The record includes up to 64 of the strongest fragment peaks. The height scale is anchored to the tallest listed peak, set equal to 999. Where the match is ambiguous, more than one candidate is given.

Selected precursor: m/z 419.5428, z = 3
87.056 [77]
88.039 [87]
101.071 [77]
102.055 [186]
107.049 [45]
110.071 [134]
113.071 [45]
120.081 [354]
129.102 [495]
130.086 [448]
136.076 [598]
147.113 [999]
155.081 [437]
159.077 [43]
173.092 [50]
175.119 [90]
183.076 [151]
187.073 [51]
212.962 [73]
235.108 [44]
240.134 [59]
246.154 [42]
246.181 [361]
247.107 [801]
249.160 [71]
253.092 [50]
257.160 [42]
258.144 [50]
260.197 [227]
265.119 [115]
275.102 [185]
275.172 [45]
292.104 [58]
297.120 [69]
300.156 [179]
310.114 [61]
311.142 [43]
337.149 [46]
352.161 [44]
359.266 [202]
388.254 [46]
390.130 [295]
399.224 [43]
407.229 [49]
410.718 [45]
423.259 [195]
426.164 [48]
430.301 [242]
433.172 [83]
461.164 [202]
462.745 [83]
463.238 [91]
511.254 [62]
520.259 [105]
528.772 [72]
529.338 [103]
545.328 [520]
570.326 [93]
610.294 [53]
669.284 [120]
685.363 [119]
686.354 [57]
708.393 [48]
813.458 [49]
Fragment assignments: 147.113 -> y1; 136.076 -> imm(Y); 129.102 -> y1-H2O; 130.086 -> y1-NH3; 120.081 -> imm(F); 260.197 -> y2; 423.259 -> y3; 102.055 -> a1; 183.076 -> b2-H2O; 669.284 -> b6-H2O; 685.363 -> y5; 520.259 -> y8-NH3²⁺; 570.326 -> y4; 463.238 -> y7-NH3²⁺; 88.039 -> imm(D); 462.745 -> y7-H2O²⁺; 87.056 -> imm(N); 528.772 -> y8²⁺; 297.120 -> b3-H2O; 240.134 -> internal EK-H2O; 173.092 -> a2; 258.144 -> internal EK; 813.458 -> y6; 407.229 -> y6²⁺; 426.164 -> b4-H2O; 311.142 -> internal FY
What it could be:
1) EANEKDFYIK (confident, 99%)
Monoisotopic mass: 1255.6085 Da; Protein: Solute carrier family 22, member 10 (SLC22A10, F1N425); Location: 533-542; Neutral mass: 1255.607 Da; Order not shown by the fragments: E1-A2, N3-E4

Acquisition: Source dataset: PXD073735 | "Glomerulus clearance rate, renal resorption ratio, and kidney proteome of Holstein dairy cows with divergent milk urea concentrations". organism=Bos taurus. The sample: strain: German Holstein; material: kidney cortex and medulla; medium: total mixed ration, 15% crude protein. Protease used: trypsin. The mass spectrometer was Q Exactive HF.